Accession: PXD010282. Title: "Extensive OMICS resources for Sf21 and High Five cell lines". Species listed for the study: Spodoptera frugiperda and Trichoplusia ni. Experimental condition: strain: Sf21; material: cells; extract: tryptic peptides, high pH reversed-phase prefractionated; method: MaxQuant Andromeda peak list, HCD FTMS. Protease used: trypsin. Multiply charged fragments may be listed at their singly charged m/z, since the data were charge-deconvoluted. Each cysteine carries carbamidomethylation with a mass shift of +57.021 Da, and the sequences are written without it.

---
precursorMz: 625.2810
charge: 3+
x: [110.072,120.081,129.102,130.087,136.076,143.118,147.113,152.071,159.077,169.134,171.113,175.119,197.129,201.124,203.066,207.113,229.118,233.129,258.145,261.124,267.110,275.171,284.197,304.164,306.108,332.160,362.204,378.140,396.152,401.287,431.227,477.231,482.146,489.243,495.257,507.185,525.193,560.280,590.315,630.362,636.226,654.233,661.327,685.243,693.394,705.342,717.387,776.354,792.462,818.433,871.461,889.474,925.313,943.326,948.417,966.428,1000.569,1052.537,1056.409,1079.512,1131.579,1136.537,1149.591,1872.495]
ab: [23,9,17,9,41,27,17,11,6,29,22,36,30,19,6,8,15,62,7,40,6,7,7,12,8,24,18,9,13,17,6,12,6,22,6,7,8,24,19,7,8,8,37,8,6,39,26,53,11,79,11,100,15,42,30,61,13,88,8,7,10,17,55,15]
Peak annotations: 147.113 (y1+ +K) | 275.171 (y2+ +Q) | 362.204 (y3+ +S) | 477.231 (y4+ +D) | 590.315 (y5+ +L) | 705.342 (y6+ +D) | 818.433 (y7+ +L) | 396.152 (b3+ +EEH) | 525.193 (b4+ +E) | 654.233 (b5+ +E) | 943.326 (b8+ +SSD) | 1056.409 (b9+ +I) | 129.102 (y1-H2O+) | 130.087 (y1-NH3+) | 258.145 (y2-NH3+) | 378.140 (b3-H2O+) | 507.185 (b4-H2O+) | 636.226 (b5-H2O+) | 925.313 (b8-H2O+) | 110.072 (Imm-H)
Putative peptide: EEHEESSDILDLDSQK, very strong
Modified residues: none
Molecular formula: C76H120N20O35
Precursor mass error: -0.7 ppm
Matched intensity: 26%
Bonds covered: 11 of 15
Residues whose order the peaks leave open: E1-H3, S6-D8